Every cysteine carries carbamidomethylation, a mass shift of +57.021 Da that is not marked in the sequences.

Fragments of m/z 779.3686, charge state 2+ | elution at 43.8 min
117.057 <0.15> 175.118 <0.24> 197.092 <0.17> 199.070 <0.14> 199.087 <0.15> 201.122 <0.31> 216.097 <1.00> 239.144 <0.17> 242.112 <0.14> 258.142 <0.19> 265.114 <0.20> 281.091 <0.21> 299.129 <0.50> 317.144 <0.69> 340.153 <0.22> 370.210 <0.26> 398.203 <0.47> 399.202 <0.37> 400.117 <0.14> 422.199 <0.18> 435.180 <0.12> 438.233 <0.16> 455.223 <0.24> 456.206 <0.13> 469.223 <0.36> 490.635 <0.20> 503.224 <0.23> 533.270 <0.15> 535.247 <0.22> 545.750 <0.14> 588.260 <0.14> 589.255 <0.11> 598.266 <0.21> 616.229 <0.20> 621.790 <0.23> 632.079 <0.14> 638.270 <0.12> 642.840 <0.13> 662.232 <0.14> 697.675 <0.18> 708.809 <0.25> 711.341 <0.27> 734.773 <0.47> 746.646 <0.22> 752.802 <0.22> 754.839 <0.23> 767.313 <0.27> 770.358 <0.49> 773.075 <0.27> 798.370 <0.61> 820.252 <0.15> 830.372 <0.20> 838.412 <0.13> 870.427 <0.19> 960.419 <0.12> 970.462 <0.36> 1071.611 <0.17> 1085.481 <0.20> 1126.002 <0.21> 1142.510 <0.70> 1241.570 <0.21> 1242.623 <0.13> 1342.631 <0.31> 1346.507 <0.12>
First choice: SQTVGDTASLEYMR, 0.99
Chemical formula: C64H104N18O25S; Calculated mass: 1556.7141 Da; Mass error: +5.5 ppm; Matched intensity: 46%; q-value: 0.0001; From protein: Heat shock protein 90 (L484_020019, W9SBQ7)
Assigned peaks:
* 216.097 = b2
* 1142.510 = y10
* 317.144 = b3
* 798.370 = y6
* 770.358 = p-H2O++
* 398.203 = b4-H2O
* 970.462 = y8
* 469.223 = y3
* 201.122 = int(TV)
* 1342.631 = y12
* 711.341 = y5
* 455.223 = b5-H2O
* 175.118 = y1
* 598.266 = y4
* 1241.570 = y11
* 1085.481 = y9
* 258.142 = int(TVG)
* 588.260 = b6
* 199.070 = b2-NH3
* 456.206 = b5-NH3

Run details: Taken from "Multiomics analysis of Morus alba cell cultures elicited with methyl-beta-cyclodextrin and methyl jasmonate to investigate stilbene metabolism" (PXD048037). The sample material stems from Morus alba. Recorded for this sample: material: suspension culture cells; extract: total protein, phenol extraction, tryptic digest. Enzyme: trypsin. The instrument was 6550 iFunnel Q-TOF LC/MS, and the fragmentation method was CID.